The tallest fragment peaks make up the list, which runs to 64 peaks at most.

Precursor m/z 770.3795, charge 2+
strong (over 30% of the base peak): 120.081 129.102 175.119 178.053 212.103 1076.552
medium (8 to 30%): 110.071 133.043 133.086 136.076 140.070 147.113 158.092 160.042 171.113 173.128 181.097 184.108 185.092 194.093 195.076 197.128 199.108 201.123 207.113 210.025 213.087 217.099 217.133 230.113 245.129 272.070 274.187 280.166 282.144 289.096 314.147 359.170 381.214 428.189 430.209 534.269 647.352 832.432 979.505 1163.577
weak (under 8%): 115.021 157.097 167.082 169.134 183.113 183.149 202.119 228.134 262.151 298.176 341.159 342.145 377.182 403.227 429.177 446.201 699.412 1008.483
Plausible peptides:
#1 QTFSPFGQIMEVR | 90%
PTMs: none | Calculated mass: 1538.7551 Da | Share of listed intensity explained: 41% | Bonds covered: 10 of 12 | Observed mass: 1538.744 Da | Order not shown by the fragments: Q1-T2, G7-Q8
Fragment assignments: 120.081: imm. F | 1076.552: y9 | 175.119: y1 | 212.103: b2-H2O | 274.187: y2 | 832.432: y7 | 230.113: b2 | 1163.577: y10 | 979.505: y8 | 647.352: y5 | 213.087: b2-NH3 | 359.170: b3-H2O | 534.269: y4 | 430.209: internal PFGQ | 158.092: y1-NH3 | 202.119: a2 | 403.227: y3 | 377.182: b3 | 446.201: b4-H2O

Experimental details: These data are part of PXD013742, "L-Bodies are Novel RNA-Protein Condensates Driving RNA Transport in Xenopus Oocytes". Species sampled: Xenopus laevis. Sample details: material: oocyte lysate, cross-linked, size-exclusion void-volume fractions; time: stage II oocyte. The peptides result from digestion with trypsin. The data come from Q Exactive.